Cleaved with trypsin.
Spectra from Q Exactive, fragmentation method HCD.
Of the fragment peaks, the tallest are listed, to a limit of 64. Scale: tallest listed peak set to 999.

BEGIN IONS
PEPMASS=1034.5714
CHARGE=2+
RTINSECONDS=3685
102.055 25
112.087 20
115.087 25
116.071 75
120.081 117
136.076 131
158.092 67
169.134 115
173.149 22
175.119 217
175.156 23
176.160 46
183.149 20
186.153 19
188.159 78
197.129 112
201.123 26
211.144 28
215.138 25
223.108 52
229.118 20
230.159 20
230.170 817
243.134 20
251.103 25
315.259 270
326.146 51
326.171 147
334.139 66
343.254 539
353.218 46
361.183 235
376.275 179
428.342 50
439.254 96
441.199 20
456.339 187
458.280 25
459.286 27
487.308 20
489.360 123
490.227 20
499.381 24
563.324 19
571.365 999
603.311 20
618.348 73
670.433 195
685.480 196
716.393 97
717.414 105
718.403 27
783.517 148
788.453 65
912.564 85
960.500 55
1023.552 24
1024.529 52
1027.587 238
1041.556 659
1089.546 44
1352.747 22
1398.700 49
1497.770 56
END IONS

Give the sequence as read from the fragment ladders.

Precursor m/z 1034.5714 at 2+ works out to 2067.128 Da neutral mass.

y series (read from the C-terminus; start 19.018, water plus a proton):
y1 175.119: +156.101 = R
y? 361.183: +186.064 = a gap that fits W, or A + D, or E + G (order open)
y? 490.227: +129.044 = E
y? 603.311: +113.084 = L/I
y? 716.393: +113.082 = L/I
y? 1041.556: +325.163 = a gap, not read here
y? 1398.700: +357.144 = a gap, not read here
y? 1497.770: +99.070 = V
From: last y ion; to: whole peptide (MH+); difference: 570.37 = a gap, not read here

b ions, from the N-terminus, starting at a proton (1.007):
b1 343.254: +342.247 = L/I with the terminal +229.16
b2 456.339: +113.085 = L/I
b3 571.365: +115.026 = D
b4 670.433: +99.068 = V
b5 783.517: +113.084 = L/I
b6 912.564: +129.047 = E
b7 1027.587: +115.023 = D
b? 1352.747: +325.160 = a gap, not read here

Putting the steps together: (tmt)-LLDVLED{325.160}LLE{186.064}R. This is not a full sequence. L is written for L/I.

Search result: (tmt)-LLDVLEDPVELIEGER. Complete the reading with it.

- PVE: calculated 325.164, observed 325.160
- GE: calculated 186.064, observed 186.064
Total: 2067.130 Da calculated, 2067.128 Da from the precursor.

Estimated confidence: 0.99
Labelled peaks: b3+ 571.365, intact tag 230.170, y9+ 1041.556, b1+ 343.254, a1+ 315.259, b7+ 1027.587, y3+ 361.183, y1+ 175.119, b4+ 670.433, b2+ 456.339, b5+ 783.517, internal PVE 326.171, internal PV-CO 169.134, internal PV 197.129, y6+ 716.393, internal PVEL 439.254, b6+ 912.564, y1-NH3+ 158.092, y13+ 1497.770, y9-NH3+ 1024.529, a2+ 428.342, y12+ 1398.700, internal LD-CO 201.123, Imm-E 102.055, internal LE-CO 215.138, y9-H2O+ 1023.552, b10+ 1352.747, internal EDPV 441.199, y5+ 603.311, Imm-R-NH3 112.087, y4+ 490.227, internal LD 229.118, internal LE 243.134